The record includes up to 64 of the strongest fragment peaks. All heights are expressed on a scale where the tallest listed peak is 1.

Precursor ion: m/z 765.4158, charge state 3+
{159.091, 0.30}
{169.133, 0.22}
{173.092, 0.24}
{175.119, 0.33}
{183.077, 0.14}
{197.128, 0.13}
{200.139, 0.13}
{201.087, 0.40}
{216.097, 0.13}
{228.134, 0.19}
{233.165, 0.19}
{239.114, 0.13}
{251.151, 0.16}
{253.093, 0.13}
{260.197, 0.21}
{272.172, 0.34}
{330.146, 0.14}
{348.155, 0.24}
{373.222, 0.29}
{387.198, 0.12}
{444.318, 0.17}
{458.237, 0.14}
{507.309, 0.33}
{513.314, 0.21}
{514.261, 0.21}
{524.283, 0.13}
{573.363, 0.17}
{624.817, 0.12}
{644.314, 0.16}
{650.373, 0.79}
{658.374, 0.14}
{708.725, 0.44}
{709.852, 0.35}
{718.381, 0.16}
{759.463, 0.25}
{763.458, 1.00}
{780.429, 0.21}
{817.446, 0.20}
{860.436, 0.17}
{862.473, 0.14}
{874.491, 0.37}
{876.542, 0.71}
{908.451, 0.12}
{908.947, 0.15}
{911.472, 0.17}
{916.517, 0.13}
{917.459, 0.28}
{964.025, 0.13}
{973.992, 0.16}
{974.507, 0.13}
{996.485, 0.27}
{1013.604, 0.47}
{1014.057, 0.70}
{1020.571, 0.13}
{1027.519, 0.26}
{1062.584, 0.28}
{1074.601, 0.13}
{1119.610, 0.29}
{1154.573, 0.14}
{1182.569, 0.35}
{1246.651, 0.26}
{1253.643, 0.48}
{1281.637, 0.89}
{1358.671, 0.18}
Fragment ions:
159.091: imm(W)
175.119: y_1
251.151: internal-HL
272.172: y_2
507.309: y_8++
513.314: y_4
650.373: y_5
708.725: y_18+++
709.852: b_13++
763.458: y_6
876.542: y_7
996.485: b_10
1013.604: y_8
1014.057: y_17++
1062.584: y_18++
1154.573: a_11
1182.569: b_11
1253.643: a_12
1281.637: b_12
Rank 1: (+42.01)-GAPPGYRPSAWVHLLHQLPR
Conf.: confident, 99%
Mods: acetylation on the N-terminus
Elemental formula: C107H160N32O25
Precursor mass error: +1.0 ppm
Explained intensity: 51%
Bond coverage: 11 of 19
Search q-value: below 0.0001
Protein match: Protein tweety homolog 1 (Ttyh1, Q9D3A9)
Protein positions: 2-21

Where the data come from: The biological material was derived from Mus musculus. Cleavage enzyme: trypsin. Acquired on Q Exactive Plus with HCD.